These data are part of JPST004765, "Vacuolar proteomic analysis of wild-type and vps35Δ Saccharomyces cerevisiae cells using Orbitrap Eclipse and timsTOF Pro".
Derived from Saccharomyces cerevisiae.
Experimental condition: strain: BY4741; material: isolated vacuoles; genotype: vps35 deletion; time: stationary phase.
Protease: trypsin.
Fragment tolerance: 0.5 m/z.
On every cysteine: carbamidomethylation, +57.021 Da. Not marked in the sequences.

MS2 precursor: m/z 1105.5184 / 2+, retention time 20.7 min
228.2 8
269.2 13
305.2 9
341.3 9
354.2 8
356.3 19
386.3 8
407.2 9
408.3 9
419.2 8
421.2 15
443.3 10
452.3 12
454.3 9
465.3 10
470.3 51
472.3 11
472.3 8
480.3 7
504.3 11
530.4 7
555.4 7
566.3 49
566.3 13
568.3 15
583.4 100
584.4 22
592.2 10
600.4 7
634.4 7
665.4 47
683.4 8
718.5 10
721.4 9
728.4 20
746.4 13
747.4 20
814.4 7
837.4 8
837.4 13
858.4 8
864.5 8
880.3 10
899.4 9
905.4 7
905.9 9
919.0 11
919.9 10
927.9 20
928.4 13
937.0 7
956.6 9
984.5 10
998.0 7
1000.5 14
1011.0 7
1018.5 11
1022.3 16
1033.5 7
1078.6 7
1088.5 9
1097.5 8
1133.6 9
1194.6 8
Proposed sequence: ELLNIYDSEDPQQVFDER (0.99)
Modifications: none | Chemical formula: C96H144N24O36 | Precursor mass error: +2.1 ppm | Bond coverage: 10 of 17 | Taxon: Saccharomyces cerevisiae | Observed mass: 2209.022 Da | Stretches of unproven order: E1-L2, D7-E9, P11-Q13, D16-R18
Peak assignments: 356.3 b3 | 419.2 y3 | 452.3 b4-H2O | 470.3 b4 | 555.4 a5 | 566.3 y4 | 583.4 b5 | 584.4 b5 iso1 | 665.4 y5 | 718.5 a6 | 728.4 b6-H2O | 746.4 b6 | 814.4 y13++ | 927.9 y15++ | 984.5 y16++ | 1000.5 y8-H2O | 1018.5 y8 | 1133.6 y9